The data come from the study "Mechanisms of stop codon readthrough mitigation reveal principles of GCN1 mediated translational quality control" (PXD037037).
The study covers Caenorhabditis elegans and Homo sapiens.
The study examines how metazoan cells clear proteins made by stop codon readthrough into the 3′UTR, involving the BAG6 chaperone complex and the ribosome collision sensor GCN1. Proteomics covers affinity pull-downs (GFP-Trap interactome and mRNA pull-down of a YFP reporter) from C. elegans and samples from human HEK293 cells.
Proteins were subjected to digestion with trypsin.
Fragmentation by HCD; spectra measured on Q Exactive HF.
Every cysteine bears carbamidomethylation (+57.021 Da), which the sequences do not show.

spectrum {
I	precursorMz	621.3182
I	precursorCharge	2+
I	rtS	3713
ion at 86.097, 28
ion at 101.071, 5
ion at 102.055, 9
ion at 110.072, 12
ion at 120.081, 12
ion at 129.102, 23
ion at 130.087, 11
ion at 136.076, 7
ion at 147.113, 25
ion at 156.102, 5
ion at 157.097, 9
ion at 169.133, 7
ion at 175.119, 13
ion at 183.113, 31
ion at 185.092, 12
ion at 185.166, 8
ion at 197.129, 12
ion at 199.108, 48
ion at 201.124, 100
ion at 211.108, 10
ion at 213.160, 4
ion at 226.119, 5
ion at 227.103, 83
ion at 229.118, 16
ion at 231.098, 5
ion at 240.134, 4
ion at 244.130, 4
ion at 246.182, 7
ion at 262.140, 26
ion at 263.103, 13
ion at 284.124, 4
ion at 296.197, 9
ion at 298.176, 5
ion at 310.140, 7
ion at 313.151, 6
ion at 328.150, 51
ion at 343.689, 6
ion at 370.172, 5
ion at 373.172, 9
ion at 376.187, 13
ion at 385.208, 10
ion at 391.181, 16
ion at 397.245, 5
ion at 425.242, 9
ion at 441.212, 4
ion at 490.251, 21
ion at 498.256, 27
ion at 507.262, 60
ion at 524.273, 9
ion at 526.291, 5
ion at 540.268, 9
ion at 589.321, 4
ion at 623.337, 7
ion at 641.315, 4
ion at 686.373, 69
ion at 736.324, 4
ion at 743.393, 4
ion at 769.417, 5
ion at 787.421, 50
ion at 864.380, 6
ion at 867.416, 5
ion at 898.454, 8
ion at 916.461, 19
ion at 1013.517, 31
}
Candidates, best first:
1) EVPETPVVEDK: 99%
Intensity explained: 78% | Bonds covered: 9 of 10 | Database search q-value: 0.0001 | Protein: AT hook Transcription Factor family (attf-2, O17406) | Residues whose order the peaks leave open: E1-V2
Annotated peaks: 102.055 -> a1; 129.102 -> y1-H2O; 130.087 -> y1-NH3; 147.113 -> y1; 169.133 -> internal-VP-CO; 197.129 -> internal-VP; 199.108 -> internal-TP; 201.124 -> a2; 211.108 -> b2-H2O; 227.103 -> internal-PE; 229.118 -> b2; 231.098 -> internal-ET; 244.130 -> y2-H2O; 262.140 -> y2; 296.197 -> internal-PVV; 298.176 -> a3; 310.140 -> internal-PET-H2O; 328.150 -> internal-PET; 343.689 -> y6++; 373.172 -> y3-H2O; 385.208 -> y7-H2O++; 391.181 -> y3; 397.245 -> internal-TPVV; 425.242 -> internal-PVVE; 490.251 -> y4; 498.256 -> y9-H2O++; 507.262 -> y9++; 524.273 -> internal-PETPV; 540.268 -> internal-PVVED; 589.321 -> y5; 623.337 -> internal-PETPVV; 686.373 -> y6; 769.417 -> y7-H2O; 787.421 -> y7; 898.454 -> y8-H2O; 916.461 -> y8; 1013.517 -> y9